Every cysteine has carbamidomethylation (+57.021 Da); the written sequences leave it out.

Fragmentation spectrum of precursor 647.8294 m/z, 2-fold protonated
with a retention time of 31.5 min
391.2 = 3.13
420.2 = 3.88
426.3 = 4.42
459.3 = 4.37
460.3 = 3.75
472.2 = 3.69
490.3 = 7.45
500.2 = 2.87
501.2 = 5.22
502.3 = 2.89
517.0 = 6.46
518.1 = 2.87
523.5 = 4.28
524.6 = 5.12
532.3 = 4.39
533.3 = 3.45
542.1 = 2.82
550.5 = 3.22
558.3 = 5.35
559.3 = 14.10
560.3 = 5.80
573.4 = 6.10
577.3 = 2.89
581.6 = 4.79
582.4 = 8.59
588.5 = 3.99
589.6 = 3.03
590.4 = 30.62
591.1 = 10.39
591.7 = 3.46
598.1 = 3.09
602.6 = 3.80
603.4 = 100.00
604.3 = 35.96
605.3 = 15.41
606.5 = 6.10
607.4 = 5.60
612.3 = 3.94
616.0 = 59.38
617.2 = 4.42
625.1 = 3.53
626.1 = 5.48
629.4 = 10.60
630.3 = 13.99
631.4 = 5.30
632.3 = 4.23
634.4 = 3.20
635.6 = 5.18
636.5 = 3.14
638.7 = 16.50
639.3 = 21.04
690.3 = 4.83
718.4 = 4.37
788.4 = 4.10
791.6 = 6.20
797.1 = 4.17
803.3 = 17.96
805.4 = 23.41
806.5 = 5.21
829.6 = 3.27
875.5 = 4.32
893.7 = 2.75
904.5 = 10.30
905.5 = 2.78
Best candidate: DM(+15.99)KVSLGKCQL
Posterior probability: 0.99
Formula: C53H95N15O18S2
Monoisotopic mass: 1293.6421 Da
Error: +1.7 ppm
Cleavages seen: 7 of 10
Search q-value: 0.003
Protein: Uromodulin (UMOD, P07911)
Organism: Homo sapiens
Measured neutral mass: 1293.644 Da
Fragment matches: 391.2 [b(3)] | 420.2 [y(3)] | 472.2 [b(4)-18] | 490.3 [b(4)] | 559.3 [b(5)-18] | 577.3 [b(5)] | 582.4 [b(10)^2+] | 590.4 [y(10)^2+] | 638.7 [p-18^2+] | 690.3 [b(6)] | 718.4 [y(6)] | 805.4 [y(7)] | 806.5 [y(7) iso1] | 875.5 [b(8)] | 904.5 [y(8)] | 905.5 [y(8) iso1]

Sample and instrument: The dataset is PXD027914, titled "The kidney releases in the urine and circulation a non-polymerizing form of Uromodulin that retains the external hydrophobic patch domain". The analysed material came from Homo sapiens. The sample: method: Orbitrap Fusion Lumos, chymotrypsin digest, CID. The proteins underwent chymotrypsin digestion. Spectra were acquired by CID fragmentation. Expect fragment mass errors of up to 0.5 m/z.